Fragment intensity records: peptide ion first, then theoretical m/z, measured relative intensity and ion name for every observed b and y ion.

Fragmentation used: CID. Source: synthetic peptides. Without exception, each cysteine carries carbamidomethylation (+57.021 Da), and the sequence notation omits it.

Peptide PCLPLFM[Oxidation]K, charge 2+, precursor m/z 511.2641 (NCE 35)
-----
#1 147.113(1) = y1
#2 258.091(47) = b2
#3 294.148(7) = y2
#4 326.180(1) = y5^2
#5 371.175(41) = b3
#6 382.722(1) = y6^2
#7 441.217(7) = y3
#8 462.738(3) = y7^2
#9 468.228(4) = b4
#10 554.301(3) = y4
#11 581.312(7) = b5
#12 651.353(100) = y5
#13 728.380(11) = b6
#14 764.438(65) = y6
#15 875.415(8) = b7
#16 924.468(17) = y7
-----

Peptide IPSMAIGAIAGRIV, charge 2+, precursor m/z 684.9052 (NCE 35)
-----
#1 211.144(2) = b2
#2 231.170(3) = y2
#3 298.176(3) = b3
#4 350.229(1) = y7^2
#5 387.271(12) = y3
#6 429.217(9) = b4
#7 435.282(1) = y9^2
#8 444.293(21) = y4
#9 500.254(15) = b5
#10 515.330(21) = y5
#11 536.321(3) = y11^2
#12 569.824(69) = b12^2
#13 579.837(2) = y12^2
#14 613.338(31) = b6
#15 626.366(100) = b13^2
#16 628.363(53) = y13^2
#17 628.414(53) = y6
#18 670.359(9) = b7
#19 699.451(9) = y7
#20 741.396(11) = b8
#21 756.473(41) = y8
#22 854.480(13) = b9
#23 869.557(21) = y9
#24 925.518(8) = b10
#25 940.594(13) = y10
#26 982.539(2) = b11
#27 1071.634(3) = y11
#28 1138.640(13) = b12
#29 1158.666(7) = y12
#30 1251.724(1) = b13
#31 1255.719(1) = y13
-----

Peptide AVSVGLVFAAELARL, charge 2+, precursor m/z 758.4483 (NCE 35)
-----
#1 258.145(1) = b3
#2 288.203(10) = y2
#3 357.213(1) = b4
#4 359.240(6) = y3
#5 414.235(1) = b5
#6 472.324(11) = y4
#7 495.293(2) = y9^2
#8 527.319(4) = b6
#9 580.345(1) = y11^2
#10 601.367(17) = y5
#11 626.387(14) = b7
#12 672.404(13) = y6
#13 673.396(8) = y13^2
#14 692.901(100) = b14^2
#15 743.441(7) = y7
#16 773.456(2) = b8
#17 844.493(8) = b9
#18 890.509(20) = y8
#19 915.530(11) = b10
#20 989.578(10) = y9
#21 1044.572(9) = b11
#22 1102.662(1) = y10
#23 1157.656(9) = b12
#24 1159.683(5) = y11
#25 1228.694(10) = b13
#26 1258.752(2) = y12
#27 1345.784(1) = y13
#28 1384.795(1) = b14
-----

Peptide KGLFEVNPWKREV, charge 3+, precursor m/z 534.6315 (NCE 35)
-----
#1 186.124(1) = b2
#2 202.119(1) = y3^2
#3 223.642(1) = b4^2
#4 247.129(1) = y2
#5 266.166(1) = y4^2
#6 288.163(1) = b5^2
#7 299.208(2) = b3
#8 337.697(1) = b6^2
#9 359.206(3) = y5^2
#10 394.719(1) = b7^2
#11 403.230(11) = y3
#12 407.732(34) = y6^2
#13 443.245(1) = b8^2
#14 446.276(3) = b4
#15 464.754(8) = y7^2
#16 531.325(1) = y4
#17 536.285(1) = b9^2
#18 575.319(12) = b5
#19 578.809(10) = y9^2
#20 600.332(1) = b10^2
#21 652.343(40) = y10^2
#22 674.387(12) = b6
#23 708.885(28) = y11^2
#24 717.404(10) = y5
#25 737.396(100) = y12^2
#26 742.904(11) = b12^2
#27 788.430(13) = b7
#28 814.457(24) = y6
#29 885.483(1) = b8
#30 928.500(5) = y7
#31 1027.568(2) = y8
#32 1071.562(1) = b9
#33 1156.611(1) = y9
#34 1303.679(1) = y10
-----

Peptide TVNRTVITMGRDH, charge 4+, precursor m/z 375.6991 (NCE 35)
-----
#1 136.055(1) = y2^2
#2 143.073(1) = y3^3
#3 156.077(1) = y1
#4 162.080(1) = y4^3
#5 201.123(5) = b2
#6 214.106(1) = y3^2
#7 236.137(1) = b4^2
#8 239.443(1) = y6^3
#9 242.617(1) = y4^2
#10 271.104(1) = y2
#11 277.138(1) = y7^3
#12 286.661(1) = b5^2
#13 308.137(1) = y5^2
#14 310.160(1) = y8^3
#15 315.166(1) = b3
#16 336.195(3) = b6^2
#17 358.661(4) = y6^2
#18 392.737(1) = b7^2
#19 395.877(1) = y10^3
#20 410.564(1) = b11^3
#21 415.203(11) = y7^2
#22 427.205(1) = y3
#23 433.891(100) = y11^3
#24 443.261(1) = b8^2
#25 464.737(1) = y8^2
#26 466.914(14) = y12^3
#27 471.267(3) = b4
#28 484.226(2) = y4
#29 508.781(1) = b9^2
#30 515.261(1) = y9^2
#31 537.292(1) = b10^2
#32 572.315(1) = b5
#33 593.311(1) = y10^2
#34 615.267(2) = y5
#35 615.343(2) = b11^2
#36 650.333(1) = y11^2
#37 671.383(1) = b6
#38 716.314(1) = y6
#39 784.468(1) = b7
#40 829.398(1) = y7
-----

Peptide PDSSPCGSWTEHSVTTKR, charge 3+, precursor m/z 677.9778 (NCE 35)
-----
#1 213.087(3) = b2
#2 253.158(1) = y4^2
#3 300.119(3) = b3
#4 303.214(1) = y2
#5 346.208(2) = y6^2
#6 387.151(4) = b4
#7 404.262(1) = y3
#8 414.738(4) = y7^2
#9 479.259(1) = y8^2
#10 484.204(2) = b5
#11 505.309(4) = y4
#12 529.783(3) = y9^2
#13 604.378(5) = y5
#14 622.823(3) = y10^2
#15 644.234(4) = b6
#16 666.339(21) = y11^2
#17 671.262(8) = b12^2
#18 691.410(6) = y6
#19 694.849(6) = y12^2
#20 701.256(1) = b7
#21 714.778(1) = b13^2
#22 764.312(2) = b14^2
#23 774.865(7) = y13^2
#24 788.288(1) = b8
#25 814.836(9) = b15^2
#26 823.391(100) = y14^2
#27 828.469(4) = y7
#28 865.360(2) = b16^2
#29 866.907(20) = y15^2
#30 910.423(57) = y16^2
#31 929.407(5) = b17^2
#32 957.511(2) = y8
#33 967.937(13) = y17^2
#34 974.367(1) = b9
#35 1058.559(1) = y9
#36 1075.415(1) = b10
#37 1204.458(1) = b11
#38 1244.638(1) = y10
#39 1331.670(1) = y11
#40 1341.516(1) = b12
#41 1388.692(1) = y12
#42 1428.548(1) = b13
#43 1527.617(1) = b14
#44 1548.722(1) = y13
#45 1645.775(1) = y14
#46 1729.712(1) = b16
-----

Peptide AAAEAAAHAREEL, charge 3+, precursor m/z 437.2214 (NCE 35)
-----
#1 132.102(1) = y1
#2 143.081(46) = b2
#3 214.119(12) = b3
#4 261.145(1) = y2
#5 309.166(1) = y5^2
#6 343.161(9) = b4
#7 347.169(2) = b8^2
#8 377.696(3) = y6^2
#9 390.187(71) = y3
#10 414.198(11) = b5
#11 448.733(18) = y8^2
#12 460.738(1) = b10^2
#13 484.251(100) = y9^2
#14 525.260(1) = b11^2
#15 546.288(3) = y4
#16 548.773(88) = y10^2
#17 556.273(4) = b7
#18 589.781(7) = b12^2
#19 617.325(4) = y5
#20 619.810(61) = y12^2
#21 693.331(1) = b8
#22 754.384(3) = y6
#23 825.421(1) = y7
#24 896.458(1) = y8
#25 920.470(1) = b10
#26 967.496(1) = y9
#27 1049.512(1) = b11
-----

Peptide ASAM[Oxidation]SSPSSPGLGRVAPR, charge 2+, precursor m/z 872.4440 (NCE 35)
-----
#1 272.172(9) = y2
#2 343.209(20) = y3
#3 377.149(6) = b4
#4 442.277(19) = y4
#5 461.783(15) = y9^2
#6 464.181(2) = b5
#7 505.299(19) = y10^2
#8 551.213(5) = b6
#9 597.341(66) = y12^2
#10 598.378(10) = y5
#11 640.857(40) = y13^2
#12 648.266(3) = b7
#13 651.809(4) = b14^2
#14 655.400(9) = y6
#15 684.373(32) = y14^2
#16 701.343(1) = b15^2
#17 735.298(4) = b8
#18 757.891(15) = y15^2
#19 768.484(4) = y7
#20 785.388(9) = b17^2
#21 825.505(100) = y8
#22 836.925(18) = y17^2
#23 919.383(1) = b10
#24 922.558(23) = y9
#25 1009.590(11) = y10
#26 1089.488(2) = b12
#27 1096.622(3) = y11
#28 1146.510(3) = b13
#29 1193.675(10) = y12
#30 1280.707(5) = y13
#31 1302.611(7) = b14
#32 1367.739(1) = y14
#33 1401.679(8) = b15
#34 1472.716(21) = b16
#35 1569.769(8) = b17
-----

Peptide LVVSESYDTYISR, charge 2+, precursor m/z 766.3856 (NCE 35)
-----
#1 262.151(10) = y2
#2 312.228(10) = b3
#3 375.235(10) = y3
#4 399.260(8) = b4
#5 459.222(1) = y7^2
#6 528.303(10) = b5
#7 538.298(13) = y4
#8 567.259(5) = y9^2
#9 610.775(6) = y10^2
#10 615.335(10) = b6
#11 639.346(22) = y5
#12 660.309(100) = y11^2
#13 709.844(6) = y12^2
#14 754.373(28) = y6
#15 778.398(2) = b7
#16 893.425(13) = b8
#17 917.436(38) = y7
#18 994.473(6) = b9
#19 1004.468(72) = y8
#20 1133.511(34) = y9
#21 1157.536(8) = b10
#22 1220.543(55) = y10
#23 1270.620(10) = b11
#24 1319.611(29) = y11
#25 1357.652(3) = b12
#26 1418.680(1) = y12
-----

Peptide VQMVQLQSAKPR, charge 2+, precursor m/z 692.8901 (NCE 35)
-----
#1 228.134(31) = b2
#2 272.172(54) = y2
#3 359.175(46) = b3
#4 400.243(39) = y7^2
#5 400.267(39) = y3
#6 458.243(16) = b4
#7 464.272(1) = y8^2
#8 471.304(19) = y4
#9 513.806(20) = y9^2
#10 558.336(54) = y5
#11 579.327(91) = y10^2
#12 586.302(11) = b5
#13 643.356(26) = y11^2
#14 686.394(57) = y6
#15 699.386(7) = b6
#16 799.478(59) = y7
#17 827.444(13) = b7
#18 914.476(5) = b8
#19 927.537(100) = y8
#20 985.514(17) = b9
#21 1026.605(51) = y9
#22 1113.609(10) = b10
#23 1157.646(56) = y10
#24 1210.661(3) = b11
#25 1285.704(1) = y11
-----

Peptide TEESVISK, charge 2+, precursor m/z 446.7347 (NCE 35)
-----
#1 147.113(1) = y1
#2 231.098(36) = b2
#3 234.145(6) = y2
#4 347.229(6) = y3
#5 360.140(5) = b3
#6 396.211(1) = y7^2
#7 533.329(12) = y5
#8 546.241(2) = b5
#9 659.325(2) = b6
#10 662.372(100) = y6
#11 746.357(1) = b7
#12 791.415(4) = y7
-----

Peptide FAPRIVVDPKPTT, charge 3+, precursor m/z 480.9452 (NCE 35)
-----
#1 219.113(20) = b2
#2 221.113(1) = y2
#3 272.160(10) = y5^2
#4 293.179(1) = b5^2
#5 316.166(2) = b3
#6 318.166(2) = y3
#7 329.674(4) = y6^2
#8 342.713(8) = b6^2
#9 379.208(2) = y7^2
#10 392.247(9) = b7^2
#11 446.261(3) = y4
#12 449.761(12) = b8^2
#13 472.267(10) = b4
#14 485.284(1) = y9^2
#15 498.287(1) = b9^2
#16 543.314(30) = y5
#17 562.335(2) = b10^2
#18 563.335(1) = y10^2
#19 585.351(1) = b5
#20 610.861(2) = b11^2
#21 611.861(100) = y11^2
#22 647.380(4) = y12^2
#23 658.341(8) = y6
#24 661.385(14) = b12^2
#25 684.419(6) = b6
#26 757.409(4) = y7
#27 783.488(2) = b7
#28 856.477(1) = y8
#29 898.515(2) = b8
#30 969.562(1) = y9
-----